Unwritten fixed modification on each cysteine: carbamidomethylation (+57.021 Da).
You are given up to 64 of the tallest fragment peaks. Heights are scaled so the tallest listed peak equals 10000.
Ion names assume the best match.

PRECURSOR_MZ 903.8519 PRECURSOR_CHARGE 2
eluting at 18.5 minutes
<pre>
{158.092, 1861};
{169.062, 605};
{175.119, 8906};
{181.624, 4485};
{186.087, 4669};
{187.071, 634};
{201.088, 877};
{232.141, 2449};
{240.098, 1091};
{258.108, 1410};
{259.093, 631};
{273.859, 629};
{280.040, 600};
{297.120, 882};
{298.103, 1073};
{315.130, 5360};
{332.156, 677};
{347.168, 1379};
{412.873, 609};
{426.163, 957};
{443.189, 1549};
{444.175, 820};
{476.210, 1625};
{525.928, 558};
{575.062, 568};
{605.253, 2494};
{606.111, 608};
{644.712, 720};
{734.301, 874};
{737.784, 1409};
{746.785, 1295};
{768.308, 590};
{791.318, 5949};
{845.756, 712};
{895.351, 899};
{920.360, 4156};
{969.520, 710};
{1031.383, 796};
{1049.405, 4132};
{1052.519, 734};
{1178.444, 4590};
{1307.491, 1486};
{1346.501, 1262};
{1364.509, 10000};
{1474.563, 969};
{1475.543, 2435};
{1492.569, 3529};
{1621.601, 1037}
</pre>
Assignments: y1 +R = 175.119, y2 +G = 232.141, y3 +D = 347.168, y4 +E = 476.210, y5 +E = 605.253, y6 +E = 734.301, y7 +G = 791.318, y8 +E = 920.360, y9 +E = 1049.405, y10 +E = 1178.444, y11 +E = 1307.491, y12 +G = 1364.509, y13 +Q = 1492.569, y13++ = 746.785, y14 +E = 1621.601, b2 +NA = 186.087, b3 +E = 315.130, b4 +Q = 443.189, y9-H2O = 1031.383, y12-H2O = 1346.501, y13-H2O = 1474.563, y13-NH3 = 1475.543, y13-H2O++ = 737.784, b2-NH3 = 169.062, b3-H2O = 297.120, b3-NH3 = 298.103, b4-NH3 = 426.163, a2 = 158.092, GE internal = 187.071, AE internal = 201.088, EQ-H2O internal = 240.098, EQ internal = 258.108, EE internal = 259.093, EQGE internal = 444.175
Sequences that fit:
* NAEQGEEEEGEEEDGR 0.99
Modifications: none | Elemental formula: C68H103N21O37 | Theoretical neutral mass: 1805.6824 Da | Precursor error: +3.8 ppm | Intensity explained: 86% | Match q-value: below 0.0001 | Measured neutral mass: 1805.689 Da

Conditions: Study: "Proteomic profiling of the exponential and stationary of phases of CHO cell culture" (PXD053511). The sample analysed here came from Cricetulus griseus. Cells treated briefly with cycloheximide, pelleted, RIPA lysis with sonication, semi-automated SP3 tryptic digestion; nano-LC C18 (50 cm PepMap) 140 min gradient, Orbitrap Eclipse positive-mode DDA with HCD, Orbitrap MS2. Sample details: strain: CHO-K1GS (non-antibody producing); material: cell pellet; medium: CD FortiCHO with 4 mM L-glutamine; treatment: cycloheximide before harvest; dose: 100 µg/ml for 5 min; time: 96 h (exponential phase). Enzymatic digestion was performed using trypsin. Precursors were fragmented using HCD; instrument: Orbitrap Eclipse.